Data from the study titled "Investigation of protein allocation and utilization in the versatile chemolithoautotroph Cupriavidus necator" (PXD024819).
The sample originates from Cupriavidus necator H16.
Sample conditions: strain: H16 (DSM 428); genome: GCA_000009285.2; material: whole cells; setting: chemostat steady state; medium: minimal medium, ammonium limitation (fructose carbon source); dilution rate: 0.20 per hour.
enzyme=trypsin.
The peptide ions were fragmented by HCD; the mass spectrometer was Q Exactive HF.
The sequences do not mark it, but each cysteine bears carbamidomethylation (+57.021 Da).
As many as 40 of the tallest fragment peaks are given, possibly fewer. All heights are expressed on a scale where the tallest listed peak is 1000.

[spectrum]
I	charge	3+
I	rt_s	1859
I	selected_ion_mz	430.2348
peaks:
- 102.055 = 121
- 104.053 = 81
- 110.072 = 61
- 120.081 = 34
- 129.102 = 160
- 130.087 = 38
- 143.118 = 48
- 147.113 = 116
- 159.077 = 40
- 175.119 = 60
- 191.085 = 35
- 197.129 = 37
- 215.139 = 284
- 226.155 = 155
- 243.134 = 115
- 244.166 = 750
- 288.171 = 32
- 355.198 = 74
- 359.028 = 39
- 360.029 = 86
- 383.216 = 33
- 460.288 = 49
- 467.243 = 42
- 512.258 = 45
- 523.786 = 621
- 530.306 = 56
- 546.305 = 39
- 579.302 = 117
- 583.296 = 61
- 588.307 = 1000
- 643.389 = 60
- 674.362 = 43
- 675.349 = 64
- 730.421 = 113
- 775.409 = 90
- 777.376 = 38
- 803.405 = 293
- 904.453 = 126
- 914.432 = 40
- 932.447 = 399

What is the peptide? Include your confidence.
{"IEIRFEQEPK": "secure, 99%"}

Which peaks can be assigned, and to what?
m/z 588.307: y(9)^2+
m/z 244.166: y(2)
m/z 523.786: y(8)^2+
m/z 215.139: a(2)
m/z 129.102: y(1)-H2O
m/z 226.155: y(2)-H2O
m/z 102.055: E immonium
m/z 579.302: y(9)-H2O^2+
m/z 147.113: y(1)
m/z 243.134: b(2)
m/z 355.198: y(3)-H2O
m/z 467.243: y(7)^2+
m/z 546.305: int. EIRF
m/z 777.376: y(6)
m/z 130.087: y(1)-NH3
m/z 120.081: F immonium

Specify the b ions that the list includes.
b2.

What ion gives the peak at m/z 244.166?
m/z 244.166, ion y(2), the last 2 residues (PK), charge 1+.